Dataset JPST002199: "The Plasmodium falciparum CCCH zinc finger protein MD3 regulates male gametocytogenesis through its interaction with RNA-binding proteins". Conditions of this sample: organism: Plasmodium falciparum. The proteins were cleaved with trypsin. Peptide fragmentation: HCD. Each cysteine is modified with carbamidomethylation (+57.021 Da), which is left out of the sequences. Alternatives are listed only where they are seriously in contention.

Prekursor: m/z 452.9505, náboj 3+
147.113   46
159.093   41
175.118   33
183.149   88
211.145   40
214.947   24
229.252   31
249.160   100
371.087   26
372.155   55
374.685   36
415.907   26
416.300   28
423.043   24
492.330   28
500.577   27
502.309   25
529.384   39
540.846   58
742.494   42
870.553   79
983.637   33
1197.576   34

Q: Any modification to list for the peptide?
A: No reportable modification.

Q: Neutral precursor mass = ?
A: Applying (m/z − 1.00728) × 3 yields 1355.830 Da.

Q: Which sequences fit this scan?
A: IYPLQNVLIRK
Estimated confidence: 0.99

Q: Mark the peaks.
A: 147.113: y1 +K, 416.300: y3 +IR, 529.384: y4 +L, 742.494: y6 +NV, 870.553: y7 +Q, 983.637: y8 +L, 540.846: y9^2+ +P, 249.160: a2, 183.149: int. PL-CO, 211.145: int. PL

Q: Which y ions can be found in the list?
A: y1, y3, y4, y6, y7, y8 and y9.